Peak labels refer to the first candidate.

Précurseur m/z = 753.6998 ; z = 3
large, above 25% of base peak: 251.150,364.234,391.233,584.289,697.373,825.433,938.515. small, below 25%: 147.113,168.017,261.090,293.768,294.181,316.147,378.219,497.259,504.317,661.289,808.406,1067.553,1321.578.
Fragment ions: y4 at 497.26, y5 at 584.29, y6 at 697.37, y7 at 825.43, y8 at 938.52, y9 at 1067.55, b11 at 1321.58, b11^2 at 661.29, y7-17 at 808.41, internal EM at 261.09
Matches:
- KKM[Oxidation]EGDLNEMEIQLSHANR	75%
- KKMEGDLNEM[Oxidation]EIQLSHANR	15%
The peaks do not settle the modification site.
Measured neutral mass: 2258.078 Da

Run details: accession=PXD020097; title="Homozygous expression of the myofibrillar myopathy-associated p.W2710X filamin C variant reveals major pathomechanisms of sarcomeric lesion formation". Organism: Mus musculus. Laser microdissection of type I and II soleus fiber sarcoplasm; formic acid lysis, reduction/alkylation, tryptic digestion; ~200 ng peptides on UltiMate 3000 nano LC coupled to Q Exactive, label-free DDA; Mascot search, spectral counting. Sample conditions: material: soleus muscle fiber sarcoplasm, laser-microdissected; extract: tryptic digest. Proteins were subjected to digestion with trypsin. What were the spectra measured on? Q Exactive.